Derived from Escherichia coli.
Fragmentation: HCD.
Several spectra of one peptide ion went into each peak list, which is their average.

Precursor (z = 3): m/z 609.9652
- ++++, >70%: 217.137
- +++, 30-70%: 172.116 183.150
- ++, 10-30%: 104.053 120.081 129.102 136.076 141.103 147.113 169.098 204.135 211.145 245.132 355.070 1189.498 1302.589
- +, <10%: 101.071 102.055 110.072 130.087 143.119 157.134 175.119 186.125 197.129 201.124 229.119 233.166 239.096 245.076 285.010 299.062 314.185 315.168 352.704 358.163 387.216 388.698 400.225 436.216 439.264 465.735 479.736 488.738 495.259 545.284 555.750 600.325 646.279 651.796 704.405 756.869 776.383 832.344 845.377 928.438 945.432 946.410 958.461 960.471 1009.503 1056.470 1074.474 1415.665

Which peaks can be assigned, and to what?
immonium Q	101.071
immonium E	102.055
immonium M	104.053
y1-H2O	129.102
y1-NH3	130.087
immonium Y	136.076
internal-AP-CO	141.103
y1	147.113
internal-AP	169.098
internal-PI-CO	183.150
y2-H2O	186.125
y2	204.135
internal-PI	211.145
a2	217.137
internal-DE	245.076
b2	245.132
y3-H2O	314.185
y3-NH3	315.168
y4	495.259
y11++	651.796
y13++	756.869
y10	1189.498
y11	1302.589
y12	1415.665

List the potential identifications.
MIAPILDEIADEYQGK with a sodium ion in place of a proton (+21.982 Da) (unlocalised) 0.99

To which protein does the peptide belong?
Thioredoxin 1 (trxA, P0AA25), residues 38 to 53.

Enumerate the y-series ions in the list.
y1, y2, y4, y10, y11, y12 and y13.

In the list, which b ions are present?
b2.

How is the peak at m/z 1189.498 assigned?
The ion observed at m/z 1189.498 is y10. It represents the last 10 residues (DEIADEYQGK), charge 1+.